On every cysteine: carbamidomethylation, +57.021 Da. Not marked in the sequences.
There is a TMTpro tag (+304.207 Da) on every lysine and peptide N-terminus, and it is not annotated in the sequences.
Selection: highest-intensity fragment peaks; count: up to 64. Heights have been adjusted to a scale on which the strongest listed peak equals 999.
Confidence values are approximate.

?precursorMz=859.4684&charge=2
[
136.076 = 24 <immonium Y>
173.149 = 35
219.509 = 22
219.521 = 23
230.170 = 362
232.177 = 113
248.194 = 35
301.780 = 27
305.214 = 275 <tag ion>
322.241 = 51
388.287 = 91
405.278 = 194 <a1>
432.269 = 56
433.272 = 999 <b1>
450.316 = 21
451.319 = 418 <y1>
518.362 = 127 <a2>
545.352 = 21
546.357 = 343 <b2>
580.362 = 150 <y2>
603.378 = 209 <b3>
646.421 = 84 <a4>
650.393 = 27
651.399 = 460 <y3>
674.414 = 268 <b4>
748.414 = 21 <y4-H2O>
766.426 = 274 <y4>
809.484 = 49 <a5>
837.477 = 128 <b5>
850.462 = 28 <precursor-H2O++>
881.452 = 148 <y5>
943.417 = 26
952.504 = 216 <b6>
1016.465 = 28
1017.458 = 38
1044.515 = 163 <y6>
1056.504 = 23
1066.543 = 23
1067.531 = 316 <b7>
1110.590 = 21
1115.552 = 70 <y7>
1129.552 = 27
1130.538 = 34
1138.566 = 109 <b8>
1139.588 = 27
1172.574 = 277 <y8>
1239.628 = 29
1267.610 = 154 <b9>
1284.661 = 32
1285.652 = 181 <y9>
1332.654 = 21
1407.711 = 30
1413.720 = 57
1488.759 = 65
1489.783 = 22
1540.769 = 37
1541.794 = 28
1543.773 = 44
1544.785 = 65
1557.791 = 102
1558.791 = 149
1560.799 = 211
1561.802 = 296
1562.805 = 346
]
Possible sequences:
1. QIGAYDDAEK (prob. 99%)
PTMs: only the fixed ones
Molecular formula: C63[13C]14H122N14[15N]4O25
Error: +2.5 ppm
Share of listed intensity explained: 68%
Neutral mass: 1716.922 Da
Stretches of unproven order: none

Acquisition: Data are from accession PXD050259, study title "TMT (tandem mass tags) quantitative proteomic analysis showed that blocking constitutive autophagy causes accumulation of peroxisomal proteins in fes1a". The sample material stems from Arabidopsis thaliana. The enzyme used for digestion was trypsin. For these measurements the instrument was Q Exactive HF and fragmentation was done by HCD.